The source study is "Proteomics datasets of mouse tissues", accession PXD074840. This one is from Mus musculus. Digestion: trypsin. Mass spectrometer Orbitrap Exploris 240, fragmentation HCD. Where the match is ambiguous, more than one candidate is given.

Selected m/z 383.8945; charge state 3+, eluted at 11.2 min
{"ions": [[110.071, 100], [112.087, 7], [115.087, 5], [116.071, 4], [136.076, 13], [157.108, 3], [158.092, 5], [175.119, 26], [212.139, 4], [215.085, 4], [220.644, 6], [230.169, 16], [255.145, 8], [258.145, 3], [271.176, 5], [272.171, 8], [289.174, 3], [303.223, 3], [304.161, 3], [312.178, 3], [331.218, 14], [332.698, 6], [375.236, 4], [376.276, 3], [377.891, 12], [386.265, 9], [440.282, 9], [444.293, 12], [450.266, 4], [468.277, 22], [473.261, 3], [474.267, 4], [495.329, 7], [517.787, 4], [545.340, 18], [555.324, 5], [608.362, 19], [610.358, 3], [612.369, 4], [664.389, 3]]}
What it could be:
- [TMT6plex]-THHTGVIR (99%)
Molecular formula: C47[13C]4H85N16[15N]O13
Theoretical neutral mass: 1148.6617 Da
Matched intensity: 68%
Bonds covered: 5 of 7
Residues the ladder does not order: G5-I7
Peak labels:
110.071  imm. H
175.119  y1
468.277  b2
545.340  y5
230.169  whole tag
331.218  b1
444.293  y4
377.891  prec-H2O^3
440.282  a2
112.087  imm. R-NH3
332.698  y6-H2O^2
158.092  y1-NH3
271.176  y2-NH3
450.266  b2-H2O
258.145  internal-TGV
664.389  y6-H2O
157.108  y1-H2O
303.223  a1